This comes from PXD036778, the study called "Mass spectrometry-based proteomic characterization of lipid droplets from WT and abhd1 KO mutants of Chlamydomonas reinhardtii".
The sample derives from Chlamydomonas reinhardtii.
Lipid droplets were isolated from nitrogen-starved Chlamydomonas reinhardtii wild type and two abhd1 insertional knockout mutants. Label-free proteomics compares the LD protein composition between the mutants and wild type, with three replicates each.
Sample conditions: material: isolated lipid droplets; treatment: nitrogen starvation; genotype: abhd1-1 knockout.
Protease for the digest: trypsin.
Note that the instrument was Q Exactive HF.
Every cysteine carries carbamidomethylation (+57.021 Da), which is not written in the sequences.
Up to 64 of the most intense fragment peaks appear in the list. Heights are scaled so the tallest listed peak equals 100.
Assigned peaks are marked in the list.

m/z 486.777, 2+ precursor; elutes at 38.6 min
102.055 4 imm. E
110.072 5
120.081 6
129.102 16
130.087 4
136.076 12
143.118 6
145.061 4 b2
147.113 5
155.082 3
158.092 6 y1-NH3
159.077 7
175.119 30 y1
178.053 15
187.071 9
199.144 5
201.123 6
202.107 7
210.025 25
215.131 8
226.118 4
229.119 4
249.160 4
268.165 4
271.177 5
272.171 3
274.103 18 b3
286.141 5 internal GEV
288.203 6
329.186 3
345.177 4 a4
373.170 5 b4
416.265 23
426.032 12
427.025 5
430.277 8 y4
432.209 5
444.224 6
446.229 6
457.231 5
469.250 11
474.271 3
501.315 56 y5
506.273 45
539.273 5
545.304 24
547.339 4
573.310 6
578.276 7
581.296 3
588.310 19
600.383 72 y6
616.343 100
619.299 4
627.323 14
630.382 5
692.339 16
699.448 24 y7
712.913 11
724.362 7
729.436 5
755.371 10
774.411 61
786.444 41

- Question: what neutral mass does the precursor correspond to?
  A neutral mass of 971.539 Da follows from (m/z − 1.00728) × 2.

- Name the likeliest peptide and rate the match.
    SGEVVAVVGR (prob. 0.99)